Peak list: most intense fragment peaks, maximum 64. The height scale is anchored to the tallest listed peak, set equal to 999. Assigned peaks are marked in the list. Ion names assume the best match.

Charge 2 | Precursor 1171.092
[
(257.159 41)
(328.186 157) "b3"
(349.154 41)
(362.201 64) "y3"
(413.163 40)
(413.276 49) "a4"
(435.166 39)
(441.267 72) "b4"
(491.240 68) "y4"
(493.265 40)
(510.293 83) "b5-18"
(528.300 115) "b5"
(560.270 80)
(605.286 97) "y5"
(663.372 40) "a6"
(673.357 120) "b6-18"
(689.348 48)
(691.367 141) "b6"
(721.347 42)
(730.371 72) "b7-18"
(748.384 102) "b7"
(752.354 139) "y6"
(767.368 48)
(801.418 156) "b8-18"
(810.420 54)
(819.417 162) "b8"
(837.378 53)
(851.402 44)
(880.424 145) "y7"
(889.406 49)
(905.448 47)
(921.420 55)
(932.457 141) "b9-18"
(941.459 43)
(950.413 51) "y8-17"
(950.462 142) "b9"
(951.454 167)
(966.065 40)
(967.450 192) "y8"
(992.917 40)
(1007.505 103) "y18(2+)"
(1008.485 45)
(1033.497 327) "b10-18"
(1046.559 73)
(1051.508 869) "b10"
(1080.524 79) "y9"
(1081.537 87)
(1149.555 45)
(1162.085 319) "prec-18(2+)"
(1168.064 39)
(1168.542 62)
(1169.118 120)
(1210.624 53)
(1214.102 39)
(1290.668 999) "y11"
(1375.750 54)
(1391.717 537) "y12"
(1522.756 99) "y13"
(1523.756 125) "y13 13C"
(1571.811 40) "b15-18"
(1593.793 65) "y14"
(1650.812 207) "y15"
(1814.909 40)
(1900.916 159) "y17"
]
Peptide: DLVLSYGAMTPLLSQFNENTK
Conf.: 99%
Close rivals: none found
Modified residues: none
Molecular formula: C104H165N25O34S
Monoisotopic mass: 2340.1671 Da
Backbone bonds with an ion: 15 of 20

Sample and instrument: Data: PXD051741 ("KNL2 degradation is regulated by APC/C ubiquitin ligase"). Origin (species): Arabidopsis thaliana. Recorded for this sample: extract: IgG bead affinity purification, in-gel tryptic digest. Cleavage enzyme: trypsin. What were the spectra measured on? maXis.